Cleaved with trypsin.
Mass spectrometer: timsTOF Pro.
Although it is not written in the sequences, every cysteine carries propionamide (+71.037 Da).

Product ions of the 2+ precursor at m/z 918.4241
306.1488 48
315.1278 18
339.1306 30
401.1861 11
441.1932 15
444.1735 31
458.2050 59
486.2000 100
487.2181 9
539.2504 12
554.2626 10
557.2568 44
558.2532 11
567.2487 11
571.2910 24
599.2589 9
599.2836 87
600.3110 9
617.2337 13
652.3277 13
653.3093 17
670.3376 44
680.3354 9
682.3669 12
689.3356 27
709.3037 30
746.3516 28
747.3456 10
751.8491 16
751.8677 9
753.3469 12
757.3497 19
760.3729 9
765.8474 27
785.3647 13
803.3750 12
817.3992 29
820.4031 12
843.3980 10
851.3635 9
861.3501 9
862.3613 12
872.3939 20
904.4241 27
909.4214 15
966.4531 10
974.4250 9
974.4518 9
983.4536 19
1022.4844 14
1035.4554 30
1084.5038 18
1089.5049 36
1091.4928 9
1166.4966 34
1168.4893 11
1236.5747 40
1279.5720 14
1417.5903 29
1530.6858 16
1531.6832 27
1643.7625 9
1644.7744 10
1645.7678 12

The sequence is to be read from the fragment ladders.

Taking the precursor at m/z 918.4241 with its charge of 2+, we get a neutral mass of 1834.834 Da.

y ions, from the C-terminus, starting at water plus a proton (19.018):
y2 306.1488: +287.1310 = maybe C(+71.04) + L/I, or M + R, or T + W; order not shown
y ion 785.3647: +479.2159 = residues not identified by this step
y ion 872.3939: +87.0292 = S
y ion 1035.4554: +163.0615 = Y
y ion 1166.4966: +131.0412 = M
y ion 1279.5720: +113.0754 = L/I
The last y ion falls 556.27 short of MH+, which corresponds to residues not identified by this step

b ions in order from the N-terminus, measured from a proton (1.007):
b ion 315.1278: +314.1205 = maybe Q + W; order not shown
b ion 444.1735: +129.0457 = E
b ion 557.2568: +113.0833 = L/I
b ion 670.3376: +113.0808 = L/I
b ion 1417.5903: +747.2527 = residues not identified by this step
b ion 1530.6858: +113.0955 = L/I
b ion 1643.7625: +113.0767 = L/I
From the end of the b ladder to the whole peptide (MH+, less water): 174.07 = C(+71.04)

Given the precursor mass, the b ion at 1417.5903 and the y ion at 785.3647 break bonds that are 366.11 apart: residues not identified by this step

What the steps support is [314.1205 Da]ELLMYS[366.11 Da]LLC; they leave the rest open. Each L may be isoleucine.

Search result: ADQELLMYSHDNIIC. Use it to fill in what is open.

314.1205: ADQ, 314.123 by calculation
366.11: HDN, 366.129 by calculation
Whole peptide: calculated 1834.823 Da, measured 1834.834.

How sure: 99%
Explained peaks: y(2) at 306.1488; b(3) at 315.1278; b(4) at 444.1735; b(5)-H2O at 539.2504; b(5) at 557.2568; b(6)-H2O at 652.3277; b(6)-NH3 at 653.3093; b(6) at 670.3376; b(12)²⁺ at 709.3037; b(13)-NH3²⁺ at 757.3497; b(13)²⁺ at 765.8474; y(6) at 785.3647; y(7) at 872.3939; precursor-H2O²⁺ at 909.4214; y(8) at 1035.4554; y(9) at 1166.4966; y(10) at 1279.5720; b(12) at 1417.5903; b(13) at 1530.6858; b(13) iso1 at 1531.6832; b(14) at 1643.7625; b(14) iso1 at 1644.7744; b(14) iso2 at 1645.7678